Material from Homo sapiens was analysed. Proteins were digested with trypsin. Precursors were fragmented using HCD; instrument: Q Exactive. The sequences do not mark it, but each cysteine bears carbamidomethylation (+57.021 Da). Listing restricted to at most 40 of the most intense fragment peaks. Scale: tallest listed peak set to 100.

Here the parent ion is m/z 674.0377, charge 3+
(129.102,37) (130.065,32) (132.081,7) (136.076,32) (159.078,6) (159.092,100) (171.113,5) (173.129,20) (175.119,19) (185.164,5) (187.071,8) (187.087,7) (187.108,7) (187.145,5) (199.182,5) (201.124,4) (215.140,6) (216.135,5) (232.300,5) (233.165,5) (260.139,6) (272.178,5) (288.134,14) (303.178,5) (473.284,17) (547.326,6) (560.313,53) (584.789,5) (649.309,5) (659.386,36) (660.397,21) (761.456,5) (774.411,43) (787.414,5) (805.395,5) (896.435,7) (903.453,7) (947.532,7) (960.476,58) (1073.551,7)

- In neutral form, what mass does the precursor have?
  It comes to 2019.091 Da, via (m/z − 1.00728) × 3.

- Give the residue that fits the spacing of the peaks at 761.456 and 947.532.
  For a gap of 186.076, the match is tryptophan (W), with residue mass 186.079.

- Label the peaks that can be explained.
  y1 +R	175.119
y2 +Q	303.178
y4 +GL	473.284
y5 +S	560.313
y6 +V	659.386
y7 +N(deam)	774.411
y8 +E	903.453
y9 +G	960.476
y10 +I	1073.551
b2 +SK	216.135
b5 +FAL	547.326
b7 +IT	761.456
b8 +W	947.532
internal-GE-CO	159.078
internal-IG	171.113
internal-GE	187.071
internal-VS	187.108
internal-IT-CO	187.145
internal-IT	215.140
internal-TW-CO	260.139
internal-TW	288.134
immonium W	159.092

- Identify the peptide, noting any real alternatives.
  SKFALITWIGEN(deam)VSGLQR
Confidence in the match: very high, 99%

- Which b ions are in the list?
  b2, b5, b7 and b8.

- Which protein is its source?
  Coactosin-like protein (COTL1, Q14019), residues 74 to 91.